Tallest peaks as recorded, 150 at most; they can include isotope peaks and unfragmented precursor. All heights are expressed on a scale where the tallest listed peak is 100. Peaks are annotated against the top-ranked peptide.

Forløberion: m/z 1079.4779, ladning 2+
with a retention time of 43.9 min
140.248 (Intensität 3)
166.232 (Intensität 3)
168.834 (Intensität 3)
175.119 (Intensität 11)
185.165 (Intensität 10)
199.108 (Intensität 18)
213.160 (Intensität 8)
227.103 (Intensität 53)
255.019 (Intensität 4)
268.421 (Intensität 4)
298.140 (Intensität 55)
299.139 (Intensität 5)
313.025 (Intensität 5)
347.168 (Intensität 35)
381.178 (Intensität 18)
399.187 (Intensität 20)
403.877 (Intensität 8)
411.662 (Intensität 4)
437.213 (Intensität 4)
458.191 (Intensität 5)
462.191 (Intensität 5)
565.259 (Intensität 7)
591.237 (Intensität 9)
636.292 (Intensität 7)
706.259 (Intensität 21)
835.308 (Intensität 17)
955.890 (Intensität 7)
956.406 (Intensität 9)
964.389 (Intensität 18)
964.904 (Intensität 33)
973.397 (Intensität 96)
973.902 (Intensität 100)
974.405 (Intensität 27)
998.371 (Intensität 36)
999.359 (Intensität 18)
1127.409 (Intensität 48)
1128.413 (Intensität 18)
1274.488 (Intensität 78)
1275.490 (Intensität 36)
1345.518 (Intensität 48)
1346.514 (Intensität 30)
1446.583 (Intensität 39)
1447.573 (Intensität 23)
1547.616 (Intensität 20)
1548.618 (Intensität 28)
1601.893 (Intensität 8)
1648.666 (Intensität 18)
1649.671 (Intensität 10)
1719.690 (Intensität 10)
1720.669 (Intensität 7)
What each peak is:
175.119 y1
347.168 y3
462.191 y4
591.237 y5
706.259 y6
835.308 y7
998.371 y8
1127.409 y9
1274.488 y10
1345.518 y11
1446.583 y12
1547.616 y13
1648.666 y14
1719.690 y15
973.397 y17^2+
213.160 b2
964.389 y17-H2O^2+
964.904 y17-NH3^2+
185.165 a2
199.108 internal PE-CO
227.103 internal PE
298.140 internal PEA
399.187 internal PEAT
973.902 y17^2+ iso1
974.405 y17^2+ iso2
1128.413 y9 iso1
1275.490 y10 iso1
1346.514 y11 iso1
1548.618 y13 iso1
1649.671 y14 iso1
Call: VLPEATTTAFEYEDEDGDR
Assignment confidence: 0.99
Modifications: none
Chemical formula: C92H136N22O38
Mass error: +1.2 ppm
Bond coverage: 15 of 18
From protein: Dual specificity mitogen-activated protein kinase kinase 5 (MAP2K5, Q13163)
Position in protein: 51-69
Taxon: Homo sapiens
Residues whose order the peaks leave open: V1-L2, P3-E4, G17-D18

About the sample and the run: Taxonomy: Homo sapiens. The data were collected using HCD fragmentation.